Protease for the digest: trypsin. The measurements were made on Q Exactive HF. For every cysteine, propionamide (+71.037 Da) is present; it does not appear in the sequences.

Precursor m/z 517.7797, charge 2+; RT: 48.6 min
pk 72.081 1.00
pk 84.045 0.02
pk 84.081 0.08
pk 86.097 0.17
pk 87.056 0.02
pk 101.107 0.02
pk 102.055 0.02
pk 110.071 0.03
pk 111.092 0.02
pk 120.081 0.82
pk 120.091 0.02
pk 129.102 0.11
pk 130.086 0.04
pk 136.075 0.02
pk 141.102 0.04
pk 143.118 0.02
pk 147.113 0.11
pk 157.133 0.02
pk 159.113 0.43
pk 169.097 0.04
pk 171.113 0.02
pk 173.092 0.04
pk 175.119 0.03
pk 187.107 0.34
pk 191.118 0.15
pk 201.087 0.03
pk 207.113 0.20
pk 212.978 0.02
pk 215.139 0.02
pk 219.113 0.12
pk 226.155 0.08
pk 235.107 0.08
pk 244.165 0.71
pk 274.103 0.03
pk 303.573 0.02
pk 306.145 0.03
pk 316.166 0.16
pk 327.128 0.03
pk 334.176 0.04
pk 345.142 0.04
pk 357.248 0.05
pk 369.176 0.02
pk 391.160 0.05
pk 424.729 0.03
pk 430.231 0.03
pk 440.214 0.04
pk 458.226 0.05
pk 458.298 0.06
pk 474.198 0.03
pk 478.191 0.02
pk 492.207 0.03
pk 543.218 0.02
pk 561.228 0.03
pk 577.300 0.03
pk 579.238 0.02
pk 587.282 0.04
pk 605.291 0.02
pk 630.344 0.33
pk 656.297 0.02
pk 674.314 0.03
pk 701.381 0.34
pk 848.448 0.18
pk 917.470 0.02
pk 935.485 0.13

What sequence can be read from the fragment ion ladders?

Precursor m/z = 517.7797, charge = 2+, neutral mass = 1033.545 Da.

Stepping through the y ions from the C-terminus, beginning from water plus a proton (19.018):
y1 147.113: +128.095 = K
y2 244.165: +97.052 = P
y3 357.248: +113.083 = L/I
y4 458.298: +101.050 = T
y6 630.344: +172.046 = possibly D + G
y7 701.381: +71.037 = A
y8 848.448: +147.067 = F
y9 935.485: +87.037 = S
The whole peptide (MH+) lies 99.07 above the last y ion, matching V

b-ion series, N-terminus onward, starting at 1.007 (a proton):
b2 187.107: +186.100 = possibly S + V
b3 334.176: +147.069 = F

That gives VSFA{172.046}TLPK; these steps do not settle the rest. L is written for L/I.

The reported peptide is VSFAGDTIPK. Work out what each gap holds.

- GD: calculated 172.048, observed 172.046
Peptide mass: 1033.544 Da (calculated).

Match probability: 99%
Matched peaks:
72.081 → Imm-V
84.081 → Imm-K-NH3
86.097 → Imm-L/I
101.107 → Imm-K
120.081 → Imm-F
129.102 → y1-H2O
130.086 → y1-NH3
147.113 → y1
159.113 → a2
169.097 → b2-H2O
187.107 → b2
191.118 → FA-CO internal
207.113 → SF-CO internal
215.139 → TI internal
219.113 → FA internal
226.155 → y2-H2O
235.107 → SF internal
244.165 → y2
274.103 → GDT internal
306.145 → SFA internal
316.166 → b3-H2O
334.176 → b3
345.142 → AGDT internal
357.248 → y3
391.160 → FAGD internal
424.729 → y8^2
458.298 → y4
630.344 → y6
701.381 → y7
848.448 → y8
917.470 → y9-H2O
935.485 → y9